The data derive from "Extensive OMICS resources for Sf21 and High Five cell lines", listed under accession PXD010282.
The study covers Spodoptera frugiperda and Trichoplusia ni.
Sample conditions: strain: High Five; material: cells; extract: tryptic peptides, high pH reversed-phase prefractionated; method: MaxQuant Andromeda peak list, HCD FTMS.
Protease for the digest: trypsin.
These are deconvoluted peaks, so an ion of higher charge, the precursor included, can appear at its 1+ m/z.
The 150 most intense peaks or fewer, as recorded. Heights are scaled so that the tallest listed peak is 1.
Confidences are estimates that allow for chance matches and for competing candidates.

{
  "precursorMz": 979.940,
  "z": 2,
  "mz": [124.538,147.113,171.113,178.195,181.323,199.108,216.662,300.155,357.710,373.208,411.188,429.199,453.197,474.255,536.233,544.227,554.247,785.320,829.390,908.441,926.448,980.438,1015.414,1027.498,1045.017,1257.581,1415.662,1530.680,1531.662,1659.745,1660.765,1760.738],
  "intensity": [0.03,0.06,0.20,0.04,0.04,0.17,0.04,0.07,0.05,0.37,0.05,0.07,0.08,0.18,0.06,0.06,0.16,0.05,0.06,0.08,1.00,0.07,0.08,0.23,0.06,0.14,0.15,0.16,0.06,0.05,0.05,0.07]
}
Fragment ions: 926.448 [y8+] | 373.208 [y3+] | 1027.498 [y9+] | 171.113 [a2+] | 474.255 [y4+] | 199.108 [b2+] | 554.247 [int. PPEET] | 1530.680 [y14+] | 1415.662 [y13+] | 1257.581 [y11+] | 908.441 [y8-H2O+] | 1015.414 [b10-H2O+] | 453.197 [int. PPEE] | 429.199 [b4+] | 300.155 [b3+] | 544.227 [b5+] | 147.113 [y1+] | 829.390 [y7+] | 785.320 [b8-H2O+] | 1659.745 [y15+] | 411.188 [b4-H2O+]
Leading candidate: TPTEN[+0.9840]GTTETPPEETPEK
Reliability: 99%
Monoisotopic mass: 1957.8640 Da | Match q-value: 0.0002 | Precursor neutral mass: 1957.865 Da | Order not shown by the fragments: T1-P2, G6-T7, T8-E9, P12-E14, P16-E17